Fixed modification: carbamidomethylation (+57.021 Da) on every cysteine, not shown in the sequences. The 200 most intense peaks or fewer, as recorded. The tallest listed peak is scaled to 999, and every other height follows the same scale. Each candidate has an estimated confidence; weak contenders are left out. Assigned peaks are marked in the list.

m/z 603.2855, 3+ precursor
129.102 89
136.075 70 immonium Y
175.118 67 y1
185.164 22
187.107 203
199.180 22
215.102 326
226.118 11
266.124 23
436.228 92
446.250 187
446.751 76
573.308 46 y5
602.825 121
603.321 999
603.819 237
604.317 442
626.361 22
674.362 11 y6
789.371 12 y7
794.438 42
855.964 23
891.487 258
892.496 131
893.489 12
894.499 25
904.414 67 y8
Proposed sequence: DGQYDIIVDDTGNNLR
Estimated confidence: fairly high, 90%
Competing matches: none
Mods: none; Calculated mass: 1806.8384 Da; Mass error: -2.1 ppm; Bonds covered: 5 of 15; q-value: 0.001; Observed mass: 1806.835 Da

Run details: The sample was prepared from Pseudomonas putida KT2440. The sample: strain: PaW85 (KT2440 isogenic); material: whole cells; genotype: rluA deletion; medium: M9 glucose + casamino acids; time: mid-log phase. The proteins had been digested by trypsin. Run on LTQ Orbitrap XL.